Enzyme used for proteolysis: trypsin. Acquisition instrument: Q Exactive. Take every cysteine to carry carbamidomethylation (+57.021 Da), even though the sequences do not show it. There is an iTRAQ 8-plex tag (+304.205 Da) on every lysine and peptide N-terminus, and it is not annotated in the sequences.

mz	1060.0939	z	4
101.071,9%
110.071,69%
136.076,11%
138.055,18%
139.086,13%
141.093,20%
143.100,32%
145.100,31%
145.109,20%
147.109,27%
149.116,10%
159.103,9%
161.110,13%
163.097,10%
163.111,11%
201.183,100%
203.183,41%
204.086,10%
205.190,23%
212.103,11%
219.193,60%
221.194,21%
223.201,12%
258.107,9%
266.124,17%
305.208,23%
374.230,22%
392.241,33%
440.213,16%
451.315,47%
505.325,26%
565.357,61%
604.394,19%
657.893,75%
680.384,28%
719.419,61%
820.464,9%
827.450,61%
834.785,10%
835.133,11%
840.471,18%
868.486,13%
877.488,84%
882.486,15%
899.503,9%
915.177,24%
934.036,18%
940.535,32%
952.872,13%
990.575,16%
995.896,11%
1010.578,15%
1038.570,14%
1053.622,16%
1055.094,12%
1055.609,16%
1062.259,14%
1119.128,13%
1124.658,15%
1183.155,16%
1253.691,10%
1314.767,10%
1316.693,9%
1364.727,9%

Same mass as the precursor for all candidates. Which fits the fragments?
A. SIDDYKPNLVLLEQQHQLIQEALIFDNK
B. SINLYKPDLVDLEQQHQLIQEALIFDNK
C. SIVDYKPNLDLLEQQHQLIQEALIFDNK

C; SIVDYKPNLDLLEQQHQLIQEALIFDNK.

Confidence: 0.99
Annotation:
101.071,immonium Q
110.071,immonium H
136.076,immonium Y
212.103,internal PN
258.107,internal EQ
266.124,internal QH
305.208,whole tag
392.241,b1
440.213,internal PNLD
451.315,y1
505.325,b2
565.357,y2
604.394,b3
657.893,b6++
680.384,y3
719.419,b4
827.450,y4
834.785,b16+++
868.486,y12++
877.488,b10++
882.486,b5
915.177,b18+++
934.036,b11++
940.535,y5
952.872,b19+++
990.575,b12++
1038.570,b21+++
1053.622,y6
1055.094,b13++
1062.259,b22+++
1119.128,b14++
1124.658,y7
1183.155,b15++
1253.691,y8
1314.767,b6
1364.727,y9-NH3